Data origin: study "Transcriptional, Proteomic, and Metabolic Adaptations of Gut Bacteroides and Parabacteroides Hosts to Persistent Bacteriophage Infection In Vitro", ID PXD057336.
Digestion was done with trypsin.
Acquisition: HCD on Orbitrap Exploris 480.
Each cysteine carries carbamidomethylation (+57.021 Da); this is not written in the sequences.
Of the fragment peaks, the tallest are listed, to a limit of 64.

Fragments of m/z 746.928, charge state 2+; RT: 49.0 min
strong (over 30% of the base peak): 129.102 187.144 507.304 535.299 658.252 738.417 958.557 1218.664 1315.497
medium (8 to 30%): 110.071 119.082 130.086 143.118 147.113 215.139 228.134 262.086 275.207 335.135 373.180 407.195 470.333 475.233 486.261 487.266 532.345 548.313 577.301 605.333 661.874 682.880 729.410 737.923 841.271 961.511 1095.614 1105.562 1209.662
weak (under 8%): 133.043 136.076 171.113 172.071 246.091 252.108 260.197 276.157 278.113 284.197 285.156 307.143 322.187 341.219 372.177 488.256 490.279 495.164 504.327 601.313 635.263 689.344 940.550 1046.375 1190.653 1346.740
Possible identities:
1. GLLNHPLTDSGLKK (confidence 99%)
Chemical formula: C66H113N19O20; Matched intensity: 59%; Backbone bonds with an ion: 8 of 13; Residues whose order the peaks leave open: G1-L2, P6-D9, S10-G11
Peak assignments:
m/z 110.071: Imm-H
m/z 129.102: y1-H2O
m/z 130.086: y1-NH3
m/z 143.118: a2
m/z 147.113: y1
m/z 171.113: b2
m/z 187.144: internal LT-CO
m/z 215.139: internal LT
m/z 228.134: internal LN
m/z 252.108: internal NH
m/z 275.207: y2
m/z 284.197: b3
m/z 341.219: internal LLN
m/z 507.304: a5
m/z 532.345: y5
m/z 535.299: b5
m/z 548.313: y10^2
m/z 601.313: b12-NH3^2
m/z 605.333: y11^2
m/z 661.874: y12^2
m/z 737.923: parent-H2O^2
m/z 738.417: parent-NH3^2
m/z 940.550: y9-H2O
m/z 958.557: y9
m/z 961.511: b9
m/z 1095.614: y10
m/z 1105.562: b11
m/z 1209.662: y11
m/z 1346.740: b13